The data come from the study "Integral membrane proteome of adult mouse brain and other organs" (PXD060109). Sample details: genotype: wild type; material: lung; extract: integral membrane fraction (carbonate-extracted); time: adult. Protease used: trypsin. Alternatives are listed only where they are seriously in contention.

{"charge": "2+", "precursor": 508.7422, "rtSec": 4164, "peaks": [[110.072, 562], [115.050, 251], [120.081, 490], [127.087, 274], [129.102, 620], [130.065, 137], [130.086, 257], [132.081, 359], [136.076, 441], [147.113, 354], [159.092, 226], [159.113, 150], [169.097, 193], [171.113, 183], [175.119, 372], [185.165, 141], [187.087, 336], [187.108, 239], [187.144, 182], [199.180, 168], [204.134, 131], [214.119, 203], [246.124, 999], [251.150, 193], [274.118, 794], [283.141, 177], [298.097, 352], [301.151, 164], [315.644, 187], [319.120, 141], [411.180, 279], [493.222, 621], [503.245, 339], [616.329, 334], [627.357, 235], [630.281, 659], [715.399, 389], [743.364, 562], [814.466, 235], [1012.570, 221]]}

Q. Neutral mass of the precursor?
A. Neutral mass = 2 × (m/z − 1.00728) = 1015.470 Da.

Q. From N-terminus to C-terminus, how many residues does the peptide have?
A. Length: 7 residues.

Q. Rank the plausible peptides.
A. SWIHC[Carbamidomethyl]WK (very strong)

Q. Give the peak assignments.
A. 246.12 is a2; 274.12 is b2; 630.28 is y4; 493.22 is y3; 129.10 is y1-H2O; 110.07 is immonium H; 743.36 is y5; 147.11 is y1; 411.18 is IHC[Carbamidomethyl] internal; 130.09 is y1-NH3; 159.09 is immonium W; 315.64 is y4^2